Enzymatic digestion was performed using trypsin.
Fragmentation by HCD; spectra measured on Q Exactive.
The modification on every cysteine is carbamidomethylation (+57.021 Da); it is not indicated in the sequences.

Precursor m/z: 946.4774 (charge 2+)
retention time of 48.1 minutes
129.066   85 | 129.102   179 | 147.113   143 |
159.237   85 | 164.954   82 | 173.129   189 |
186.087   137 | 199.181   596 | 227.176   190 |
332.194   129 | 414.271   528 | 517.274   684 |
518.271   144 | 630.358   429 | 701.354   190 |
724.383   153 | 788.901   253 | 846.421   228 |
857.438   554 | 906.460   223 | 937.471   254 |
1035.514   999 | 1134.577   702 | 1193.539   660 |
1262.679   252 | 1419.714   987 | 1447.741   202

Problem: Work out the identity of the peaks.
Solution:
- y9, 1035.514
- y10, 1134.577
- y5, 517.274
- b8, 857.438
- y6, 630.358
- precursor-H2O(2+), 937.471
- y14(2+), 788.901
- y11, 1262.679
- y15(2+), 846.421
- y8, 906.460
- y13, 1447.741
- a2, 173.129
- y1-H2O, 129.102
- y13(2+), 724.383
- y1, 147.113
- int. GQ, 186.087
- y3, 332.194

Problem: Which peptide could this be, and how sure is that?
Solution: SLDEGQKVEFEIGQGQK - very high, 99%

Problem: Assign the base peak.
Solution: The m/z 1035.514 peak is y9, meaning the last 9 residues (EFEIGQGQK), charge 1+.

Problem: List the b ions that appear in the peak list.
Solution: b8.

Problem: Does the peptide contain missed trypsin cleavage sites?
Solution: Missed sites: 1, after K7.